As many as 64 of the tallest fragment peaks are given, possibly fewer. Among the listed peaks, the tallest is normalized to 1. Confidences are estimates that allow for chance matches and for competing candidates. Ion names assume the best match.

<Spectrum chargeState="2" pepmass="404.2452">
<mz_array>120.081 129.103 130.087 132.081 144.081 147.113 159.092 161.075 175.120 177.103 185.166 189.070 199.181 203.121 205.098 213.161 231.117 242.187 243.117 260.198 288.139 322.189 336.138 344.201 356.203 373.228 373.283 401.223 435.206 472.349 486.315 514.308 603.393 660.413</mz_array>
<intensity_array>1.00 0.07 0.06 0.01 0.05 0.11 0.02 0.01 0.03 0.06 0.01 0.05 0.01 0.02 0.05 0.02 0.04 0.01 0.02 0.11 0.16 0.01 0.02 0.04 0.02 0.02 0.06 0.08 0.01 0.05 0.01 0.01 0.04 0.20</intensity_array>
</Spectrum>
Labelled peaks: 147.113 y1; 260.198 y2; 373.283 y3; 472.349 y4; 603.393 y5; 660.413 y6; 205.098 b2; 336.138 b3; 435.206 b4; 129.103 y1-H2O; 130.087 y1-NH3; 242.187 y2-H2O; 177.103 a2; 161.075 int GM-CO; 185.166 int VL-CO; 189.070 int GM; 203.121 int MV-CO; 213.161 int VL; 231.117 int MV; 288.139 int GMV; 344.201 int MVL; 401.223 int GMVL; 120.081 F immonium
Rank 1: FGMVLLK [high]
Precursor error: +4.2 ppm; Share of listed intensity explained: 91%; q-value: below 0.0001; Protein match: Coiled-coil domain-containing protein 80 (CCDC80, Q76M96); Protein positions: 233-239; Taxon: Homo sapiens; Observed mass: 806.476 Da

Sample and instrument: The sample was obtained from Homo sapiens. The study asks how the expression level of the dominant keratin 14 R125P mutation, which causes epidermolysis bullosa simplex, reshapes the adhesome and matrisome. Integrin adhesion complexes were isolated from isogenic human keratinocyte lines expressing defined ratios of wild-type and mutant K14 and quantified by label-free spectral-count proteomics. The sample: material: integrin adhesion complexes from keratinocytes; time: 72 h culture; extract: DTBP-crosslinked integrin adhesion complex isolation, in-gel trypsin digestion. Digestion of the proteins employed trypsin. Data were collected on Q Exactive HF.